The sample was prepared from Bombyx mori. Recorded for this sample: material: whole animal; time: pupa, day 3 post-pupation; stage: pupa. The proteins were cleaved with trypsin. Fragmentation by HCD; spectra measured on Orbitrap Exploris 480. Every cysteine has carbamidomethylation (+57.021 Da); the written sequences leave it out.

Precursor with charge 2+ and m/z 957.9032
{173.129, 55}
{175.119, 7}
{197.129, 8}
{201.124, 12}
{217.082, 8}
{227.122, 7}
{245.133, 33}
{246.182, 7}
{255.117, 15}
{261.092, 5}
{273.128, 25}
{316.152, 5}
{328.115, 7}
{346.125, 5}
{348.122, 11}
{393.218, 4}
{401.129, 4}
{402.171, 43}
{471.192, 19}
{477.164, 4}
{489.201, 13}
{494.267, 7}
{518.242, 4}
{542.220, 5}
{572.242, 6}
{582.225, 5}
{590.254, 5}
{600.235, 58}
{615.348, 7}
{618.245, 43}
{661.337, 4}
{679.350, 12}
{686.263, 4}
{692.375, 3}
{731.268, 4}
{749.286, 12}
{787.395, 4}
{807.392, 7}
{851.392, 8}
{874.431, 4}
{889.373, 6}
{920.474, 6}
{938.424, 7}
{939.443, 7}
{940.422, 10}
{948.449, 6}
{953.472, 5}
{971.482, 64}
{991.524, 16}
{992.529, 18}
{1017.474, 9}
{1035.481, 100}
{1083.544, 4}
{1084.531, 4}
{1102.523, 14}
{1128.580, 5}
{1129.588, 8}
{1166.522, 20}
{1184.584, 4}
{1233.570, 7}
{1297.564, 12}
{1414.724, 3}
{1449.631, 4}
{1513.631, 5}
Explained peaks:
1035.481	y10
971.482	y10-CH4SO
600.235	b5-H2O
402.171	b3
618.245	b5
245.133	a2
273.128	b2
1166.522	y11
471.192	b4-H2O
255.117	b2-H2O
1102.523	y11-CH4SO
489.201	b4
679.350	y6
749.286	b6
1297.564	y12
348.122	int(MES)
1017.474	y10-H2O
217.082	int(ES)
851.392	y8
938.424	y9
1233.570	y12-CH4SO
615.348	y6-CH4SO
494.267	y4
246.182	y2
328.115	int(ESE-H2O)
590.254	a5
261.092	int(ME)
346.125	int(ESE)
542.220	int(PSGDGQ)
1513.631	y14
518.242	y10(2+)
661.337	y6-H2O
393.218	y3
1449.631	y14-CH4SO
787.395	y8-CH4SO
874.431	y9-CH4SO
477.164	int(MESE)
Call: (+42.01)-VMESEMMPSGDGQTM(+15.99)VK (probable)
Precursor mass error: +2.1 ppm
Matched intensity: 73%
Backbone bonds with an ion: 12 of 16
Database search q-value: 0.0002
Neutral mass: 1913.792 Da
Order not fixed by the main ion series: V1-M2, G10-D11, G12-Q13, V16-K17